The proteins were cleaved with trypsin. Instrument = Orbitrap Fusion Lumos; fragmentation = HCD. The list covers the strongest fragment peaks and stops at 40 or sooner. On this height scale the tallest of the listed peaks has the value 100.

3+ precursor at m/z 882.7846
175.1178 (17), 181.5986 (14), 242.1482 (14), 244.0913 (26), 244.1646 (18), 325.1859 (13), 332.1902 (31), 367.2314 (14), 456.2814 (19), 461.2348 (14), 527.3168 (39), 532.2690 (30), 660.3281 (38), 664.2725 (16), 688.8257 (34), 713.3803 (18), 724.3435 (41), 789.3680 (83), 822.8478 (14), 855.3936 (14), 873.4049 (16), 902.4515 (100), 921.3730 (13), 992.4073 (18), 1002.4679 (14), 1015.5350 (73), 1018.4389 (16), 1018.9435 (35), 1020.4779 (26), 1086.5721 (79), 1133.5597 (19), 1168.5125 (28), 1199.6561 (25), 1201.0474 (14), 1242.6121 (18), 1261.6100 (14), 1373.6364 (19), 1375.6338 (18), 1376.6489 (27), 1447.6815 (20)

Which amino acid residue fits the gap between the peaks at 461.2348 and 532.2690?
The two peaks differ by 71.0342; this matches alanine (A), residue mass 71.0371.

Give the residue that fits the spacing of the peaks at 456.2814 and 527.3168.
The observed gap, 71.0354, agrees with the residue mass of alanine (A), 71.0371.

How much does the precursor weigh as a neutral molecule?
First m/z − 1.00728, then × 3: 2645.332 Da.

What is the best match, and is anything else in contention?
VALTAAGEC[+57.0215]FLQDALAILEQAENAK
Chance of being right: 99%
Other contenders: none found

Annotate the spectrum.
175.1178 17 unassigned
181.5986 14 unassigned
242.1482 14 internal-LQ
244.0913 26 internal-QD
244.1646 18 unassigned
325.1859 13 unassigned
332.1902 31 y3
367.2314 14 b4-H2O
456.2814 19 b5
461.2348 14 y4
527.3168 39 b6
532.2690 30 y5
660.3281 38 y6
664.2725 16 unassigned
688.8257 34 unassigned
713.3803 18 b8
724.3435 41 unassigned
789.3680 83 y7
822.8478 14 unassigned
855.3936 14 b9-H2O
873.4049 16 b9
902.4515 100 y8
921.3730 13 unassigned
992.4073 18 unassigned
1002.4679 14 b10-H2O
1015.5350 73 y9
1018.4389 16 unassigned
1018.9435 35 unassigned
1020.4779 26 b10
1086.5721 79 y10
1133.5597 19 b11
1168.5125 28 unassigned
1199.6561 25 y11
1201.0474 14 unassigned
1242.6121 18 unassigned
1261.6100 14 b12
1373.6364 19 unassigned
1375.6338 18 unassigned
1376.6489 27 b13
1447.6815 20 b14

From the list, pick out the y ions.
y3, y4, y5, y6, y7, y8, y9, y10 and y11.

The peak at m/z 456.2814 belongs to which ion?
m/z 456.2814 is due to b5, that is, the first 5 residues (VALTA), charge 1+.